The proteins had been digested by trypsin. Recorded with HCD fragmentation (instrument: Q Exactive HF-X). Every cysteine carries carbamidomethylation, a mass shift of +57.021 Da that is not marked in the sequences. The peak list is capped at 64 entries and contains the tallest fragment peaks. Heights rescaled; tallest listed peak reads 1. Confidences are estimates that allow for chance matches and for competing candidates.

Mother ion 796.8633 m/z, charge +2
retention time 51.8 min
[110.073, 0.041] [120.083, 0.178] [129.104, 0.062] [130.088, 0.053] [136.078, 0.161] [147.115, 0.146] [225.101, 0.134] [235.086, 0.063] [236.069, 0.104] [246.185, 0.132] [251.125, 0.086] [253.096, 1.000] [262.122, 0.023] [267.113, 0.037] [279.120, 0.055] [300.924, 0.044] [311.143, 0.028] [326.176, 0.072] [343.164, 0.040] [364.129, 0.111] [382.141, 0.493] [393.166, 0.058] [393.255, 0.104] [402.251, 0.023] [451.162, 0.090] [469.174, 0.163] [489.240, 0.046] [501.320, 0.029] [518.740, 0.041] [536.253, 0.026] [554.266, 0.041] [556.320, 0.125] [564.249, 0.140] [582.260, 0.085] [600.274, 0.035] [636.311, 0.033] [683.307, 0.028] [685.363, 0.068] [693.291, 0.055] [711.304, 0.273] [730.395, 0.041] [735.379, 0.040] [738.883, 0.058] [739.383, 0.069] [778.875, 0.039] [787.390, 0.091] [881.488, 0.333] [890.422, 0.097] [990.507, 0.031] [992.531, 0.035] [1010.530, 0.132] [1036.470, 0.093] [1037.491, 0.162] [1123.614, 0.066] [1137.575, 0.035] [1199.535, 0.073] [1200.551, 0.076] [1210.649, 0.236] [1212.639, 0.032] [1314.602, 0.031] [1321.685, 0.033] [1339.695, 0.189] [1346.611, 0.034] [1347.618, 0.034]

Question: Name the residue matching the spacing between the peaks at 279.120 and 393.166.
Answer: The gap is 114.046, which matches asparagine (N), residue mass 114.043.

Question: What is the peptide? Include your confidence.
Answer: MFNYFCNDVQVR
Estimated probability: 0.99
Not ruled out: none

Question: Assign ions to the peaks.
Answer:
120.083 F immonium
136.078 Y immonium
251.125 a2
279.120 b2
393.166 b3
402.251 y3
501.320 y4
730.395 y6
890.422 y7
1037.491 y8
1200.551 y9
1314.602 y10
Likely interfering peptide: DHESLEPVEYFVK, charge 2, m/z 796.40; its peaks: y1 147.115, y2 246.185, b2 253.096, b3 382.141, y3 393.255, b4 469.174, y4 556.320, b5 582.260, y5 685.363, b6 711.304, y7 881.488, y8 1010.530, b9 1036.470, y9 1123.614, b10 1199.535, y10 1210.649, y11 1339.695, b11 1346.611